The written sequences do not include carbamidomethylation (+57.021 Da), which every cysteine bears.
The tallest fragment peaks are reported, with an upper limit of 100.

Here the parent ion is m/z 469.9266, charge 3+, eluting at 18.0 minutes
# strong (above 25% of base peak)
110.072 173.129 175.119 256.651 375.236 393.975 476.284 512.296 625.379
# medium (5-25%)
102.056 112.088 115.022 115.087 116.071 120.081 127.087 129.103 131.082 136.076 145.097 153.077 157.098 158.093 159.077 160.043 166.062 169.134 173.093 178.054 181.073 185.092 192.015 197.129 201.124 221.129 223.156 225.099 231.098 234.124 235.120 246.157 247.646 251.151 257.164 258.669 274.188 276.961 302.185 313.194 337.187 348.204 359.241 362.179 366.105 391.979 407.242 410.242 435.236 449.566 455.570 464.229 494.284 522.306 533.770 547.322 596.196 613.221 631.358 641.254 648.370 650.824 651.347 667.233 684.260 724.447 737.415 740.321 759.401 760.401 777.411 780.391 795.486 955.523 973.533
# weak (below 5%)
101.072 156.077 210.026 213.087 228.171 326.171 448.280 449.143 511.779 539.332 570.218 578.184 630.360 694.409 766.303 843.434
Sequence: SPLHPVETATTVR
How sure: 99%
Modifications: none; Chemical formula: C61H102N18O20; Calculated mass: 1406.7518 Da; Precursor mass error: +4.4 ppm; Matched intensity: 38%; Cleavages seen: 9 of 12; Protein: YCII-related domain-containing protein (NITINOP_1533, A0A0S4KPZ8); Neutral mass: 1406.758 Da; Termini: one end was not made by the enzyme; Stretches of unproven order: S1-P2, L3-H4, P5-V6
Peak assignments:
ion	m/z
imm E	102.056
imm H	110.072
imm R-NH3	112.088
a_2	157.098
y_1-NH3	158.093
y_1	175.119
b_2	185.092
y_2-NH3	257.164
y_2	274.188
internal-PVE	326.171
internal-PLH	348.204
y_3	375.236
a_4	407.242
b_4	435.236
y_4	476.284
y_5	547.322
y_6-H2O	630.360
b_6	631.358
y_6	648.370
y_7-H2O	759.401
b_7	760.401
y_7	777.411
b_8-H2O	843.434
y_9-H2O	955.523
y_9	973.533

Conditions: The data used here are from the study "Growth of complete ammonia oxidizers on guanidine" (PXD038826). The sample derives from Candidatus Nitrospira inopinata. Proteins were cut into peptides with trypsin. Fragmentation was carried out by HCD, with Q Exactive HF as the instrument.